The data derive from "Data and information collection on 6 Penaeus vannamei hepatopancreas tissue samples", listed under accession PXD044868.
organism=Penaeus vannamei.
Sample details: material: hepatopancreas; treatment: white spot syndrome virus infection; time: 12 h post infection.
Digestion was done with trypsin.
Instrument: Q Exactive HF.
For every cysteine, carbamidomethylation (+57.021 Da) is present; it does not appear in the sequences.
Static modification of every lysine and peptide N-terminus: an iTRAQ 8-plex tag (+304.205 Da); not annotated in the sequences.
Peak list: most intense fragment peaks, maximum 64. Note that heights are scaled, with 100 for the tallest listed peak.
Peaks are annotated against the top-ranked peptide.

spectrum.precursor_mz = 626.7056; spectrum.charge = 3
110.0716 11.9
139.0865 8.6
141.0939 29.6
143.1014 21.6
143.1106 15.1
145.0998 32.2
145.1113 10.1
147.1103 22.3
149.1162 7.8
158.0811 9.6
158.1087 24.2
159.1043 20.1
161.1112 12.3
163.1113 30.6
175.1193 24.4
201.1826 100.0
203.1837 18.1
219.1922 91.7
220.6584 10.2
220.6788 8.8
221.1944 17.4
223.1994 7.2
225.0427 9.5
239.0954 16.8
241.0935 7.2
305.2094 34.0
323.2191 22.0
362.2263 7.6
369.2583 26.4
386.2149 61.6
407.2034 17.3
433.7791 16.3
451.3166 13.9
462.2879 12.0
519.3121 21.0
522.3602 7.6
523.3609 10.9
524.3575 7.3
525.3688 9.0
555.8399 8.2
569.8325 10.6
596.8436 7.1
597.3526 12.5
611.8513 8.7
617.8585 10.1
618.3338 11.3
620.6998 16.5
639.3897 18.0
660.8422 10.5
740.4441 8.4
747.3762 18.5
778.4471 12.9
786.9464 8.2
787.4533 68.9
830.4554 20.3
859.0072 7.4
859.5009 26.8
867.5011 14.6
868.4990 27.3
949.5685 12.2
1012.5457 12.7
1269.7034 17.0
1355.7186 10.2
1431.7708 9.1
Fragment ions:
* 451.3166 = y(1)
* 639.3897 = y(3)
* 740.4441 = y(4)
* 1012.5457 = y(7)
* 369.2583 = b(1)^2
* 433.7791 = b(2)^2
* 462.2879 = b(3)^2
* 519.3121 = b(4)^2
* 569.8325 = b(5)^2
* 611.8513 = b(6)-17^2
* 620.6998 = precursor-18^3
* 305.2094 = intact tag
Candidates, best first:
1. KEGNTTSTK, probable
Theoretical neutral mass: 1877.0986 Da; Mass error: -1.9 ppm; Intensity explained: 16%; Bond coverage: 7 of 8; Precursor neutral mass: 1877.095 Da; Residues the ladder does not order: S7-T8